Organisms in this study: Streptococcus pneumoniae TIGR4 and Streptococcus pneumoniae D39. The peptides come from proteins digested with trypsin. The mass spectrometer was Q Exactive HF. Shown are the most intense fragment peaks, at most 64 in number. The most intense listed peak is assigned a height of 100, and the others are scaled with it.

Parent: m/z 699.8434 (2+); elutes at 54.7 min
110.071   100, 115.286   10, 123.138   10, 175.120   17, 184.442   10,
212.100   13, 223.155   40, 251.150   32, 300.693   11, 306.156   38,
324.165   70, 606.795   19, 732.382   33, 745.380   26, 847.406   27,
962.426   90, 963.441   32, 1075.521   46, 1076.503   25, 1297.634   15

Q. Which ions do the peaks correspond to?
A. 175.120: y1 | 732.382: y6 | 847.406: y7 | 962.426: y8 | 1075.521: y9 | 606.795: y10²⁺ | 324.165: b3 | 306.156: b3-H2O | 223.155: int. HI-CO | 251.150: int. HI | 110.071: H immonium

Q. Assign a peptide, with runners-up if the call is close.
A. {"SVHIDDVC[+57.0215]GQIR": "99%"}

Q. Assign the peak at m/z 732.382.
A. That's y6 at m/z 732.382, in other words the last 6 residues (VCGQIR), charge 1+.